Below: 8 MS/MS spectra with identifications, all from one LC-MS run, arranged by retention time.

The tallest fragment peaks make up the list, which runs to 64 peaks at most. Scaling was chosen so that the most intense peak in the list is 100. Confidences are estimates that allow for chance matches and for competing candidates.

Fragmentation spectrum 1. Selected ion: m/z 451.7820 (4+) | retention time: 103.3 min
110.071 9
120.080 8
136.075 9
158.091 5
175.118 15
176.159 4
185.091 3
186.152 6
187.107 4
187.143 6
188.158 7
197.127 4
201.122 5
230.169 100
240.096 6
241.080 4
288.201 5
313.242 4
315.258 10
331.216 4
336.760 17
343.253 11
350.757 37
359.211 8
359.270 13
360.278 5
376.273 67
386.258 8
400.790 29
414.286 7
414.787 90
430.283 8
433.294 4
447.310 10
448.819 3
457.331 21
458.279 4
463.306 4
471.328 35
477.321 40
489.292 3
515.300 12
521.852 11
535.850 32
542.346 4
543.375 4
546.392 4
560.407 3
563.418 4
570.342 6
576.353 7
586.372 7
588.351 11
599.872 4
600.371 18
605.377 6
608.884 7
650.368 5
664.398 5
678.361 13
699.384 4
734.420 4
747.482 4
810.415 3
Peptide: [TMT6plex]-LK[TMT6plex]QIEEQTK[TMT6plex] (confidence 99%)
Elemental formula: C72[13C]12H145N16[15N]3O23
Theoretical neutral mass: 1803.1074 Da
Intensity explained: 57%
Stretches of unproven order: none
Annotated peaks: 376.273 -> y1; 477.321 -> y2; 605.377 -> y3; 734.420 -> y4; 343.253 -> b1; 350.757 -> b2^2; 414.787 -> b3^2; 471.328 -> b4^2; 535.850 -> b5^2; 600.371 -> b6^2; 664.398 -> b7^2; 588.351 -> y3-17; 315.258 -> a1; 230.169 -> whole tag

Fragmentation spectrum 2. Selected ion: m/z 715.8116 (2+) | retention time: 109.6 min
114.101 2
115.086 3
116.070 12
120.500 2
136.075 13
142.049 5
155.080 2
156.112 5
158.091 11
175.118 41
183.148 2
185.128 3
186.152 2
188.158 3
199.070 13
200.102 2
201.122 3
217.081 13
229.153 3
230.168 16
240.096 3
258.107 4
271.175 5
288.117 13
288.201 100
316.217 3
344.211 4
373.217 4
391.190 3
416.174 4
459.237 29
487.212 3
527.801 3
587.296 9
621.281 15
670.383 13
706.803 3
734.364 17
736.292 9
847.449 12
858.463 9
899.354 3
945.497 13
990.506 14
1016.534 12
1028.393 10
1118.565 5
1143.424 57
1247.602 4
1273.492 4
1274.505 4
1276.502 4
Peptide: [TMT6plex]-NDQC[Methylthio]YEDIR (confidence 99%)
Elemental formula: C55[13C]4H92N15[15N]O21S2
Theoretical neutral mass: 1429.6169 Da
Intensity explained: 57%
Stretches of unproven order: none
Annotated peaks: 175.118 -> y1; 288.201 -> y2; 344.211 -> b1; 459.237 -> b2; 587.296 -> b3; 736.292 -> b4; 899.354 -> b5; 1028.393 -> b6; 1143.424 -> b7; 158.091 -> y1-17; 271.175 -> y2-17; 316.217 -> a1; 706.803 -> precursor-18^2; 136.075 -> imm Y; 230.168 -> whole tag

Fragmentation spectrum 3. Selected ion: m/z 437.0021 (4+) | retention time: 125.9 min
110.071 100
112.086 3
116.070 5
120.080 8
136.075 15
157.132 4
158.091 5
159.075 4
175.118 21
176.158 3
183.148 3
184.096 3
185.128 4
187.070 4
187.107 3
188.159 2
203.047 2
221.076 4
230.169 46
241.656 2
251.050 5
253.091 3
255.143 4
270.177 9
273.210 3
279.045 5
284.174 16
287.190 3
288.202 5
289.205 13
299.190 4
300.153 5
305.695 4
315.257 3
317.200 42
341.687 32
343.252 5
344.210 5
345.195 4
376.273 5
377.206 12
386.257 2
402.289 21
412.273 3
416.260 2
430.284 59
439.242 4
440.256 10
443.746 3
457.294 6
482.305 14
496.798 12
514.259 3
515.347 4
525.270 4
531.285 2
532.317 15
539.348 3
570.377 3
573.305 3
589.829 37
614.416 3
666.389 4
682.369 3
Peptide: [TMT6plex]-SLHDALC[Methylthio]VVK[TMT6plex]R (confidence 99%)
Elemental formula: C70[13C]8H135N19[15N]2O19S2
Theoretical neutral mass: 1743.9894 Da
Intensity explained: 75%
Stretches of unproven order: C7-K10
Annotated peaks: 175.118 -> y1; 440.256 -> y5^2; 496.798 -> y6^2; 532.317 -> y7^2; 589.829 -> y8^2; 439.242 -> y9^3; 317.200 -> b1; 430.284 -> b2; 284.174 -> b3^2; 682.369 -> b4; 341.687 -> b4^2; 377.206 -> b5^2; 158.091 -> y1-17; 515.347 -> y2-17; 614.416 -> y3-17; 412.273 -> b2-18; 289.205 -> a1; 402.289 -> a2; 539.348 -> a3; 157.132 -> int(AL-28); 159.075 -> int(DA-28); 185.128 -> int(AL); 187.070 -> int(DA); 253.091 -> int(HD); 300.153 -> int(DAL); 110.071 -> imm H; 112.086 -> imm R-17; 230.169 -> whole tag

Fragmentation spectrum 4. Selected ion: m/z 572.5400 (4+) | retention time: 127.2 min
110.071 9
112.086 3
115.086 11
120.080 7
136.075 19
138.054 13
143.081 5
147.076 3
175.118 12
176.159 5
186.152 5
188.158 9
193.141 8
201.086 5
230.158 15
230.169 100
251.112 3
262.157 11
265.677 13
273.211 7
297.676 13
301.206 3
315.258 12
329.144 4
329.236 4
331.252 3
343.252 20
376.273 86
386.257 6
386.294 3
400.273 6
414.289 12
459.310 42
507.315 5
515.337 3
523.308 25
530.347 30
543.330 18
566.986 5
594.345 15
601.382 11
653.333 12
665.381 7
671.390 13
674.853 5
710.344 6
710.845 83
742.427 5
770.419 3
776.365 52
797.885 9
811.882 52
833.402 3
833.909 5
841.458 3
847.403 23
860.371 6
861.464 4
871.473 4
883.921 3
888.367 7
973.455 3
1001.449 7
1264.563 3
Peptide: [TMT6plex]-LAEQAERYDDMAAAM[Oxidation]K[TMT6plex] (confidence 99%)
Elemental formula: C91[13C]8H161N23[15N]2O32S2
Theoretical neutral mass: 2286.1390 Da
Intensity explained: 80%
Stretches of unproven order: R7-D9
Annotated peaks: 376.273 -> y1; 523.308 -> y2; 262.157 -> y2^2; 594.345 -> y3; 297.676 -> y3^2; 665.381 -> y4; 343.252 -> b1; 414.289 -> b2; 543.330 -> b3; 671.390 -> b4; 742.427 -> b5; 871.473 -> b6; 653.333 -> b9^2; 710.845 -> b10^2; 776.365 -> b11^2; 811.882 -> b12^2; 847.403 -> b13^2; 459.310 -> y2-64; 230.158 -> y2-64^2; 530.347 -> y3-64; 265.677 -> y3-64^2; 601.382 -> y4-64; 315.258 -> a1; 386.294 -> a2; 515.337 -> a3; 115.086 -> int(AA-28); 143.081 -> int(AA); 201.086 -> int(AE); 329.144 -> int(AEQ); 112.086 -> imm R-17; 136.075 -> imm Y; 230.169 -> whole tag

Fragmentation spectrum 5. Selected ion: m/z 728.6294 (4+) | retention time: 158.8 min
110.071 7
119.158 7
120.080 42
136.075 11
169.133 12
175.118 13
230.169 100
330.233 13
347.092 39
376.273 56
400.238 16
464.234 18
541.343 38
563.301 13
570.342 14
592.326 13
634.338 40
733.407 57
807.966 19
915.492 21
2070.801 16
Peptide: [TMT6plex]-SM[Oxidation]VAVM[Oxidation]DSDTTGK[TMT6plex]LGFEEFK[TMT6plex] (confidence 90%)
Elemental formula: C119[13C]12H210N25[15N]3O41S2
Theoretical neutral mass: 2910.4963 Da
Intensity explained: 67%
Stretches of unproven order: S1-M2, M6-S8, D9-F19
Annotated peaks: 376.273 -> y1; 915.492 -> y12^2; 464.234 -> b2; 563.301 -> b3; 634.338 -> b4; 733.407 -> b5; 400.238 -> b2-64; 570.342 -> b4-64; 120.080 -> imm F; 230.169 -> whole tag

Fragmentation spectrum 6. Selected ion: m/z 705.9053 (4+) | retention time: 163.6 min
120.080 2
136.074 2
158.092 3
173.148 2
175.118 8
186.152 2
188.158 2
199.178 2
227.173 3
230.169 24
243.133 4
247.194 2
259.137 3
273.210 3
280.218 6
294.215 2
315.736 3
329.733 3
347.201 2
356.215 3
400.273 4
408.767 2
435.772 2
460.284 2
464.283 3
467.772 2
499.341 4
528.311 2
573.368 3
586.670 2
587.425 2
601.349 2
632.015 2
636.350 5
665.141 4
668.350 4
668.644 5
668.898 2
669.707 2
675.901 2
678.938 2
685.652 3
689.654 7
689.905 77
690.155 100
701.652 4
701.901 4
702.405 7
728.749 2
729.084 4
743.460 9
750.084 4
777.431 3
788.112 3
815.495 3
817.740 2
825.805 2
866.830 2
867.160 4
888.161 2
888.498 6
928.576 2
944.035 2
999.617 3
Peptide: [TMT6plex]-K[TMT6plex]AM[Oxidation]EGAGTDEK[TMT6plex]ALIEILATR (confidence 99%)
Elemental formula: C114[13C]12H217N28[15N]3O38S
Theoretical neutral mass: 2819.6035 Da
Intensity explained: 70%
Stretches of unproven order: M3-E4, G5-D9, A18-T19
Annotated peaks: 175.118 -> y1; 347.201 -> y3; 460.284 -> y4; 573.368 -> y5; 702.405 -> y6; 815.495 -> y7; 928.576 -> y8; 999.617 -> y9; 678.938 -> y10^2; 743.460 -> y11^2; 944.035 -> y16^2; 587.425 -> b1; 294.215 -> b1^2; 329.733 -> b2^2; 467.772 -> b4^2; 668.350 -> b9^2; 750.084 -> b15^3; 158.092 -> y1-17; 259.137 -> y2-17; 689.905 -> precursor-64^4; 701.652 -> precursor-17^4; 230.169 -> whole tag; 690.155 -> precursor-64^4 isotope; 701.901 -> precursor-17^4 isotope

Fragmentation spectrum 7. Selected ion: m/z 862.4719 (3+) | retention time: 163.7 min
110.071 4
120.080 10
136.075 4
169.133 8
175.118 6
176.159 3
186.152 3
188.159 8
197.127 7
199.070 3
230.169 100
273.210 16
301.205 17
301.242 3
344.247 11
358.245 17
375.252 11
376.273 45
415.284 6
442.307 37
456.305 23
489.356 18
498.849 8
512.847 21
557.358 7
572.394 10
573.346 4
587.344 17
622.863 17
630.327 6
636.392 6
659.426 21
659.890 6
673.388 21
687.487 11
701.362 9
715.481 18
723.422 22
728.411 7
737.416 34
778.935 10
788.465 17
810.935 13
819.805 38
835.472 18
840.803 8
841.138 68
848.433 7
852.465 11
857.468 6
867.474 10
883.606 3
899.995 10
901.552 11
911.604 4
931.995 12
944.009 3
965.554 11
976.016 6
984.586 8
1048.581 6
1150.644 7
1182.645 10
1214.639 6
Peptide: [TMT6plex]-AGK[TMT6plex]PVIC[Methylthio]ATQM[Oxidation]LESM[Oxidation]IK[TMT6plex] (confidence 99%)
Elemental formula: C103[13C]12H200N23[15N]3O31S4
Theoretical neutral mass: 2584.4069 Da
Intensity explained: 69%
Stretches of unproven order: G2-K3, P4-V5
Annotated peaks: 376.273 -> y1; 489.356 -> y2; 636.392 -> y3; 723.422 -> y4; 852.465 -> y5; 965.554 -> y6; 301.205 -> b1; 715.481 -> b3; 358.245 -> b3^2; 911.604 -> b5; 456.305 -> b5^2; 512.847 -> b6^2; 587.344 -> b7^2; 622.863 -> b8^2; 673.388 -> b9^2; 737.416 -> b10^2; 810.935 -> b11^2; 867.474 -> b12^2; 931.995 -> b13^2; 572.394 -> y3-64; 659.426 -> y4-64; 788.465 -> y5-64; 901.552 -> y6-64; 1048.581 -> y7-64; 728.411 -> b10-18^2; 273.210 -> a1; 687.487 -> a3; 883.606 -> a5; 841.138 -> precursor-64^3; 169.133 -> int(PV-28); 197.127 -> int(PV); 415.284 -> int(GK[TMT6plex]); 230.169 -> whole tag

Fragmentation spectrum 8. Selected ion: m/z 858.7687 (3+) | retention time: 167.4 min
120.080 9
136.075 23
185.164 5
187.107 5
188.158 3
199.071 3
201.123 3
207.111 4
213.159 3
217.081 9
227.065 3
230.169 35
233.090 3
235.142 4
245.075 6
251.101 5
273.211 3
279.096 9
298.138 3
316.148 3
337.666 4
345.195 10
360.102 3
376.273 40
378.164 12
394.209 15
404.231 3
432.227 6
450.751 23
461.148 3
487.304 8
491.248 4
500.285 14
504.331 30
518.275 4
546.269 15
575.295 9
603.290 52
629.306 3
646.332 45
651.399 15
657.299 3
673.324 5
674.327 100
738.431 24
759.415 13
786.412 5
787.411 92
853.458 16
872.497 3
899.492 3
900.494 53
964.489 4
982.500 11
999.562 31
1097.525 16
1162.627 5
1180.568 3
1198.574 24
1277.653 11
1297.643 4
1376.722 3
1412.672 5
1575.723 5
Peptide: [TMT6plex]-DSNGAILVYDVTDEDSFQK[TMT6plex] (confidence 99%)
Elemental formula: C107[13C]8H178N24[15N]2O40
Theoretical neutral mass: 2573.2903 Da
Intensity explained: 90%
Stretches of unproven order: none
Annotated peaks: 376.273 -> y1; 504.331 -> y2; 651.399 -> y3; 738.431 -> y4; 853.458 -> y5; 982.500 -> y6; 1097.525 -> y7; 1198.574 -> y8; 1297.643 -> y9; 1412.672 -> y10; 1575.723 -> y11; 345.195 -> b1; 432.227 -> b2; 546.269 -> b3; 603.290 -> b4; 674.327 -> b5; 787.411 -> b6; 900.494 -> b7; 999.562 -> b8; 1162.627 -> b9; 1277.653 -> b10; 1376.722 -> b11; 487.304 -> y2-17; 964.489 -> y6-18; 1180.568 -> y8-18; 657.299 -> b5-17; 404.231 -> a2; 518.275 -> a3; 575.295 -> a4; 646.332 -> a5; 759.415 -> a6; 872.497 -> a7; 185.164 -> int(LV-28); 199.071 -> int(TD-18); 201.123 -> int(VT); 213.159 -> int(LV); 217.081 -> int(TD); 227.065 -> int(DE-18); 245.075 -> int(DE); 251.101 -> int(YD-28); 279.096 -> int(YD); 298.138 -> int(DVT-18); 316.148 -> int(DVT); 360.102 -> int(DED); 378.164 -> int(VYD); 461.148 -> int(TDED); 491.248 -> int(LVYD); 120.080 -> imm F; 136.075 -> imm Y; 230.169 -> whole tag

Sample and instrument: Species in the dataset: Mus musculus and Rattus norvegicus. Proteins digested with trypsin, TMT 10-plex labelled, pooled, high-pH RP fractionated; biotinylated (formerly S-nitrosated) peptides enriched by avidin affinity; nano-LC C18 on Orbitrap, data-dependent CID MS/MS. Peptides were generated by digestion with trypsin. The spectra were recorded on Q Exactive HF.